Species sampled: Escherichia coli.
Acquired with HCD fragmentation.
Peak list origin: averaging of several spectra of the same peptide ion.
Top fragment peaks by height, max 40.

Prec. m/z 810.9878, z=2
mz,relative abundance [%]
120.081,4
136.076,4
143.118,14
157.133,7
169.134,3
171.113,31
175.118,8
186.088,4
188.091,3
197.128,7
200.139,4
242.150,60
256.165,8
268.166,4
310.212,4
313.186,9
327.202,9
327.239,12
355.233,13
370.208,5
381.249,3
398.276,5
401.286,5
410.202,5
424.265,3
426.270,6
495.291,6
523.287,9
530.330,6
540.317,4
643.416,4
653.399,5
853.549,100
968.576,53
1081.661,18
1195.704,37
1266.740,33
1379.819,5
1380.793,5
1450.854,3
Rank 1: AVALANIDPIIELIR, very high
Modifications: none
Monoisotopic mass: 1619.9610 Da
Protein match: DNA gyrase subunit A (gyrA, P0AES4)
Species: Escherichia coli
Order taken from the database: A1-V2, P9-I10
Annotation:
y1+ +R 175.118
y3+ +LI 401.286
y4+ +E 530.330
y5+ +I 643.416
y7+ +PI 853.549
y8+ +D 968.576
y9+ +I 1081.661
y10+ +N 1195.704
y11+ +A 1266.740
y12+ +L 1379.819
y13+ +A 1450.854
b2+ +AV 171.113
b3+ +A 242.150
b4+ +L 355.233
b5+ +A 426.270
b6+ +N 540.317
b7+ +I 653.399
b6-NH3+ 523.287
a2+ 143.118
a4+ 327.239
a5+ 398.276
internal AN 186.088
internal ALA 256.165
internal ALAN 370.208